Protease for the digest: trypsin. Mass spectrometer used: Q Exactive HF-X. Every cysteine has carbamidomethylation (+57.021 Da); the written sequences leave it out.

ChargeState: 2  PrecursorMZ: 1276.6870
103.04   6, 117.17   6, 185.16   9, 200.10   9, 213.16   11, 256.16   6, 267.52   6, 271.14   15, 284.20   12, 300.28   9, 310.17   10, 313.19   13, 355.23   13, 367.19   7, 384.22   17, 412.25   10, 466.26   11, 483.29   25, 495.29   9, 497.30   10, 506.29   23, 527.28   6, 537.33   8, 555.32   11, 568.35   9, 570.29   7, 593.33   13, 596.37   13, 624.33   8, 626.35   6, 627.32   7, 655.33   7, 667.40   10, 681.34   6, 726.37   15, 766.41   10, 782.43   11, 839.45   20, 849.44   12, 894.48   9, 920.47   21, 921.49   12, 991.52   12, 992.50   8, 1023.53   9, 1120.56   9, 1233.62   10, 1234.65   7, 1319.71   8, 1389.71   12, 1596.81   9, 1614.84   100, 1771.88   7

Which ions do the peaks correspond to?
| m/z | ion |
|---|---|
| 310.17 | y2 |
| 506.29 | y4 |
| 593.33 | y5 |
| 849.44 | y7 |
| 920.47 | y8 |
| 991.52 | y9 |
| 1120.56 | y10 |
| 1233.62 | y11 |
| 1389.71 | y13 |
| 1614.84 | y15 |
| 213.16 | b2 |
| 284.20 | b3 |
| 412.25 | b4 |
| 483.29 | b5 |
| 596.37 | b6 |
| 667.40 | b7 |
| 782.43 | b8 |
| 839.45 | b9 |
| 1319.71 | b14 |
| 1596.81 | y15-H2O |
| 466.26 | b5-NH3 |
| 921.49 | b10-NH3 |
| 185.16 | a2 |
| 200.10 | int AQ |
| 271.14 | int AQA |
| 313.19 | int IAQ |
| 384.22 | int IAQA |
| 495.29 | int PQGVI |
| 624.33 | int PQGVIE |

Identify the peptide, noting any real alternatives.
VIAQALADGVPQGVIEAAQQSPVYK (prob. 0.99)

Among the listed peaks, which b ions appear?
b2, b3, b4, b5, b6, b7, b8, b9 and b14.

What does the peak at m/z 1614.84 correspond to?
You are looking at y15 at m/z 1614.84, which corresponds to the last 15 residues (PQGVIEAAQQSPVYK), charge 1+.

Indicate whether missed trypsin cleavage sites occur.
There are none.

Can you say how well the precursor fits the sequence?
From the calculated m/z, 1276.6896, an error of -2.0 ppm follows.